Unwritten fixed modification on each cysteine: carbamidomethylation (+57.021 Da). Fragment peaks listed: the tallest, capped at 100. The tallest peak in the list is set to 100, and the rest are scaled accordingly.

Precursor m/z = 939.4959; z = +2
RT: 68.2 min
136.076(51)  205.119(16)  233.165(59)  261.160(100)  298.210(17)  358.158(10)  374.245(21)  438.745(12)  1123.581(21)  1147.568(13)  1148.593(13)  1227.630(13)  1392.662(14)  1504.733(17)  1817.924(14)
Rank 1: FLILDETDSGLDIDALK
Probability: 0.60
Alternatives: none found
Fragment matches: b2 261.160 | a2 233.165 | b3 374.245 | y14 1504.733 | y11 1147.568 | internal-LDE 358.158

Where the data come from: organism=Caulobacter vibrioides. Sample details: strain: NA1000 derivative; material: cells; extract: anti-FLAG co-immunoprecipitation after formaldehyde crosslinking. The peptides come from proteins digested with trypsin. MS instrument: Q Exactive Plus | fragmentation: HCD.